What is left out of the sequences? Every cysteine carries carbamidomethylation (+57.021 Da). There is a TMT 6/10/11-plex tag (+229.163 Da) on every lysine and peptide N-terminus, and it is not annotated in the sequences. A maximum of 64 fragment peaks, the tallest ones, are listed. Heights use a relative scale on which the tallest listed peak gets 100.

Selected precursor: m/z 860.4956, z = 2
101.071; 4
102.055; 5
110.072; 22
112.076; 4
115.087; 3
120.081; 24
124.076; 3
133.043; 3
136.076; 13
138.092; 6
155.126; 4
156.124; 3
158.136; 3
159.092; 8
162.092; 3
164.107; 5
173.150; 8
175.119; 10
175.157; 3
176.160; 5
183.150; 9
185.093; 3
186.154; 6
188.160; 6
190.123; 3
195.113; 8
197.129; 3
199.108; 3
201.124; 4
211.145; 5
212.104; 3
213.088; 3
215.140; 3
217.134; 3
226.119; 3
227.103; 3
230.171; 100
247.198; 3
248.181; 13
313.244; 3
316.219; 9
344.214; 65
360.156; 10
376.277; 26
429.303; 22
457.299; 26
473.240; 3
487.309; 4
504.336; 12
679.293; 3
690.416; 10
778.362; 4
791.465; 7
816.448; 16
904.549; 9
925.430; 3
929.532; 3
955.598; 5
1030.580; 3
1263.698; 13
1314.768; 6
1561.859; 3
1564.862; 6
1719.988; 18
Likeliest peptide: NLPFDLTWQK - confident, 99%
Modifications: only the fixed ones
Calculated monoisotopic mass: 1718.9761 Da
Share of listed intensity explained: 68%
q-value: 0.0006
Residues the ladder does not order: P3-D5
Fragment assignments:
- 376.28: y1 +K
- 504.34: y2 +Q
- 690.42: y3 +W
- 791.47: y4 +T
- 904.55: y5 +L
- 1263.70: y8 +PFD
- 344.21: b1 +N
- 457.30: b2 +L
- 816.45: b5 +PFD
- 929.53: b6 +L
- 1030.58: b7 +T
- 487.31: y2-NH3
- 316.22: a1
- 429.30: a2
- 1719.99: p
- 183.15: int(LP-CO)
- 197.13: int(LT-H2O)
- 211.15: int(LP)
- 215.14: int(LT)
- 360.16: int(PFD)
- 473.24: int(LPFD)
- 101.07: imm(Q)
- 120.08: imm(F)
- 159.09: imm(W)
- 230.17: intact tag

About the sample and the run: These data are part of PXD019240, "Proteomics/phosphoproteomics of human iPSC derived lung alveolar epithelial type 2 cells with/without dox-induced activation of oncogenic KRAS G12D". The material is from Homo sapiens. Experimental condition: strain: iPSC line with NKX2-1 GFP and SFTPC tdTomato reporters; material: iPSC-derived alveolar epithelial type 2 cells; genotype: doxycycline-inducible KRAS G12D in AAVS1; extract: whole proteome; tmt mix: doxycycline vs vehicle. Digestion was done with trypsin. The data come from Q Exactive HF-X. Peaks come from MaxQuant's processed lists, in which most multiply charged fragments are given as 1+.